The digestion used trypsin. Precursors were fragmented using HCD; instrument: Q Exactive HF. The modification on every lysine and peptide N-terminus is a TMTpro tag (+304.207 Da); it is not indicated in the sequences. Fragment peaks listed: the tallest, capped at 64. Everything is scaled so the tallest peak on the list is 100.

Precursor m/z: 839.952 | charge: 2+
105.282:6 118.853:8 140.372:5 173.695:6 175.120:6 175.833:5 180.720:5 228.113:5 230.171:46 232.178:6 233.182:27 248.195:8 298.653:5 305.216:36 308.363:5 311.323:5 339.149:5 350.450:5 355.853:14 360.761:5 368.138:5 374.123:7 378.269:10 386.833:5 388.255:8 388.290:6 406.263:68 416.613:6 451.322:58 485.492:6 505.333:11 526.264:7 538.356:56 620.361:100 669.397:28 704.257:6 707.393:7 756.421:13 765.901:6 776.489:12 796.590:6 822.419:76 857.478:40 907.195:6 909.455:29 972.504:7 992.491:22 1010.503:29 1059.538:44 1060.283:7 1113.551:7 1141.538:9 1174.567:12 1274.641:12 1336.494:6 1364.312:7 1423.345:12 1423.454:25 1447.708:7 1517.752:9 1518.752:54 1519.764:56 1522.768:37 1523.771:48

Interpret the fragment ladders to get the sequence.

The neutral mass calculated from the precursor m/z 839.952 and charge 2+ is 1677.889 Da.

y series, read from the C-terminus, beginning at water plus a proton (19.018):
y1 451.322: +432.304 = K(+304.21)
y2 538.356: +87.034 = S
y3 669.397: +131.041 = M
y5 857.478: +188.081 = a gap consistent with G + M, or S + T
y6 972.504: +115.026 = D
y7 1059.538: +87.034 = S
y8 1174.567: +115.029 = D
Last y -> MH+ (whole peptide): 504.33 = a gap consistent with L/I + S, or T + V, after taking off the terminal +304.21

The b ions, taken from the N-terminus, build up from a proton (1.007):
b1 406.263: +405.256 = T with the terminal +304.21
b2 505.333: +99.070 = V
b3 620.361: +115.028 = D
b4 707.393: +87.032 = S
b5 822.419: +115.026 = D
b6 909.455: +87.036 = S
b7 1010.503: +101.048 = T
b8 1141.538: +131.035 = M
What remains between the final b ion and the whole peptide (MH+, less water)? 519.35 = a gap consistent with K(+304.21) + S

Result: TVDSDSTMSK, 1677.874 Da (calculated).

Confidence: 99%
Annotation: 620.361 = b3; 822.419 = b5; 406.263 = b1; 451.322 = y1; 538.356 = y2; 1059.538 = y7; 857.478 = y5; 305.216 = tag ion; 1010.503 = b7; 909.455 = b6; 669.397 = y3; 992.491 = b7-H2O; 1174.567 = y8; 505.333 = b2; 378.269 = a1; 1141.538 = b8; 1113.551 = a8; 972.504 = y6; 707.393 = b4